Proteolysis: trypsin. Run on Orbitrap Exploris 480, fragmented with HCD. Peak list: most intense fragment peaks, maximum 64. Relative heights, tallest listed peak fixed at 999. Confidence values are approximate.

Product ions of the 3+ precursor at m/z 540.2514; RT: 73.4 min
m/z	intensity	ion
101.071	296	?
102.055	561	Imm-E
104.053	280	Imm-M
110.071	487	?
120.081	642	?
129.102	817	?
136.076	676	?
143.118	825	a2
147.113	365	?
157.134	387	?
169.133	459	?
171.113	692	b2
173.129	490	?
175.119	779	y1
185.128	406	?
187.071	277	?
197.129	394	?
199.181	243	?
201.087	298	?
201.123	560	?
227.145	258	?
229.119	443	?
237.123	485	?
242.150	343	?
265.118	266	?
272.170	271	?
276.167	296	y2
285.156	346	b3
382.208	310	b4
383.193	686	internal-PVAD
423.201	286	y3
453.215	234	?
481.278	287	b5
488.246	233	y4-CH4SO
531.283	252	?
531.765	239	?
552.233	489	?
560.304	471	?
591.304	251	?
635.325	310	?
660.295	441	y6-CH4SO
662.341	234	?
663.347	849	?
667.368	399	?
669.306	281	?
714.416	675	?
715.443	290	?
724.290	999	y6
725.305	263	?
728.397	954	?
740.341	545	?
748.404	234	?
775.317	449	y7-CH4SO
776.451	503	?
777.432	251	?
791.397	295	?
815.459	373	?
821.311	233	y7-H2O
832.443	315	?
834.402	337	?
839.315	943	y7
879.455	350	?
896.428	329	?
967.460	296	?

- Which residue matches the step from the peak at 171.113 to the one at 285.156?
  The gap equals 114.043 and corresponds to asparagine (N), which has a residue mass of 114.043.

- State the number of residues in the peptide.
  The peptide has 15 residues.

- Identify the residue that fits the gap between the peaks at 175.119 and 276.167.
  Observed difference: 101.048. Matching residue: threonine (T). Residue mass: 101.048.

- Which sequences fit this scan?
  VANPVADLDGDEM(ox)TR
Confidence: very strong
Next best: none close

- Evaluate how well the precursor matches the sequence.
  Taking 540.2508 as the calculated m/z, the error equals +1.2 ppm.